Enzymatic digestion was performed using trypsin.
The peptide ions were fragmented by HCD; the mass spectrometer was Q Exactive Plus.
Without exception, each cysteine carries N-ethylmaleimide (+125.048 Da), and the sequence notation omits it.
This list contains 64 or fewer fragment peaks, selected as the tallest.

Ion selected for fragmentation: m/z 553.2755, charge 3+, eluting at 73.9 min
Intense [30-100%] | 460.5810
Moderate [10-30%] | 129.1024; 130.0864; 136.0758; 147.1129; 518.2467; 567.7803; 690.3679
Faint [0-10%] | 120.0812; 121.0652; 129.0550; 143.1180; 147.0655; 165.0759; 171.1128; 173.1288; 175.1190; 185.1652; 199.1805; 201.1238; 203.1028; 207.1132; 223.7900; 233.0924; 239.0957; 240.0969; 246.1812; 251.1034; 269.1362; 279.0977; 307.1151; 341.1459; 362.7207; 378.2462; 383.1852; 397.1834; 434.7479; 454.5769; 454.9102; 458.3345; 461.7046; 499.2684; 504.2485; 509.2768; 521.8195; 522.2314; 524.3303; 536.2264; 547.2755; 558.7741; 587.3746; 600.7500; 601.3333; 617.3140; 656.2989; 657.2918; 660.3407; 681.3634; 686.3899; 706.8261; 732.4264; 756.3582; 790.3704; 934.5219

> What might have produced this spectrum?
1. YDPREEGSHELVVK 0.99

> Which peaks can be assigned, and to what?
y1-H2O (129.1024) | y1-NH3 (130.0864) | immonium Y (136.0758) | y1 (147.1129) | y3^2 (173.1288) | y2 (246.1812) | a2 (251.1034) | b2 (279.0977) | y6^2 (362.7207) | y8^2 (434.7479) | y4 (458.3345) | y12^3 (460.5810) | y9^2 (499.2684) | b9^2 (536.2264) | precursor-H2O^3 (547.2755) | y5 (587.3746) | b10^2 (600.7500) | internal PREEGS (656.2989) | b11^2 (657.2918) | y12-H2O^2 (681.3634) | y12^2 (690.3679) | b12^2 (706.8261) | b13^2 (756.3582)